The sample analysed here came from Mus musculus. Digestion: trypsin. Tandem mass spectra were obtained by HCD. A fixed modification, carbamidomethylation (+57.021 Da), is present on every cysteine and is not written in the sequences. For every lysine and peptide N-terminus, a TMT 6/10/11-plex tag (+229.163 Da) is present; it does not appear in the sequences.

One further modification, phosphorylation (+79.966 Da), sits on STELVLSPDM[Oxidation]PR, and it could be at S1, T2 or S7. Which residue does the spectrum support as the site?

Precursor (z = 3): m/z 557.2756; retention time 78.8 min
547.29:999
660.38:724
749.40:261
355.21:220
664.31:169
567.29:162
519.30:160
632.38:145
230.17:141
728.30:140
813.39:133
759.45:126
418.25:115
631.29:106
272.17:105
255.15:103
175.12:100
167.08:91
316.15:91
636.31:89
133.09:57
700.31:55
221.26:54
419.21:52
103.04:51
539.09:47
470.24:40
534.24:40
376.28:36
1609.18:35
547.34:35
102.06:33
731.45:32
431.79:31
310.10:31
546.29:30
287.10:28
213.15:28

With the modification on S7 there is a fit to b3 at 547.29, b4 at 660.38 and b5 at 759.45; with it on T2 there is not. The signal assigned to b3 at 547.29, b4 at 660.38 and b5 at 759.45 is compatible with S7 and not with S1. The modification is located at S7, i.e. STELVLS[Phospho]PDM[Oxidation]PR.

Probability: 0.99
Assigned peaks:
175.12,y1
272.17,y2
419.21,y3
534.24,y4
631.29,y5
316.15,y5²⁺
418.25,b2
547.29,b3
660.38,b4
759.45,b5
255.15,y2-NH3
355.21,y3-CH4SO
470.24,y4-CH4SO
567.29,y5-CH4SO
700.31,y6-H3PO4
813.39,y7-H3PO4
519.30,a3
632.38,a4
731.45,a5
102.06,imm(E)
230.17,intact tag